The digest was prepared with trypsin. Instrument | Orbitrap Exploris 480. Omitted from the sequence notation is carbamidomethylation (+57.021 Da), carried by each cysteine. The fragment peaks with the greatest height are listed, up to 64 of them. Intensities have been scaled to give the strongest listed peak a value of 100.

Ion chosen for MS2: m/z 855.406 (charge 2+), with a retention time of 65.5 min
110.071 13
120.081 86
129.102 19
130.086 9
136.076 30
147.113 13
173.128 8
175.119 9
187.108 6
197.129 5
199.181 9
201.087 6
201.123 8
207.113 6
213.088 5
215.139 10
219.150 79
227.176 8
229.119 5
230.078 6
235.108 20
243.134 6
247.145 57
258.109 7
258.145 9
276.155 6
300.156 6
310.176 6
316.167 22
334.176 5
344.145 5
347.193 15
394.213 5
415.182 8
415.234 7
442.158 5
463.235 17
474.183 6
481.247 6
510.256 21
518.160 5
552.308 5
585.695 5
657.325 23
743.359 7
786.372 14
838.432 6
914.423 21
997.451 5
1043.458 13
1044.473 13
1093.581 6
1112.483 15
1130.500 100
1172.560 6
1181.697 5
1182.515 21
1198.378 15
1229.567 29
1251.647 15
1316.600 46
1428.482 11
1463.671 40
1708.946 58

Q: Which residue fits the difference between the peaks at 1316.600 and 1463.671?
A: The peaks are 147.071 apart, matching phenylalanine (F) with residue mass 147.068.

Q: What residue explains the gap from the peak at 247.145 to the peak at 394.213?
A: The gap comes to 147.068. The residue that fits is phenylalanine (F), residue mass 147.068.

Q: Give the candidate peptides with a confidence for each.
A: FVFSVSEQEFYAEK (confidence 99%)

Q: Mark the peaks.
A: 147.113 = y1 | 276.155 = y2 | 347.193 = y3 | 510.256 = y4 | 657.325 = y5 | 786.372 = y6 | 914.423 = y7 | 1130.500 = y9 | 1229.567 = y10 | 1316.600 = y11 | 1463.671 = y12 | 247.145 = b2 | 394.213 = b3 | 481.247 = b4 | 129.102 = y1-H2O | 130.086 = y1-NH3 | 258.145 = y2-H2O | 1112.483 = y9-H2O | 463.235 = b4-H2O | 219.150 = a2 | 187.108 = int(SV) | 201.087 = int(AE) | 207.113 = int(FS-CO) | 235.108 = int(FS) | 258.109 = int(EQ) | 316.167 = int(VFS-H2O) | 334.176 = int(VFS) | 474.183 = int(SEQE) | 120.081 = Imm-F | 136.076 = Imm-Y

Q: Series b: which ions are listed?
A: b2, b3 and b4.

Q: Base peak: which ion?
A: What appears at m/z 1130.500 is y9, namely the last 9 residues (SEQEFYAEK), charge 1+.

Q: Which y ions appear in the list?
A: y1, y2, y3, y4, y5, y6, y7, y9, y10, y11 and y12.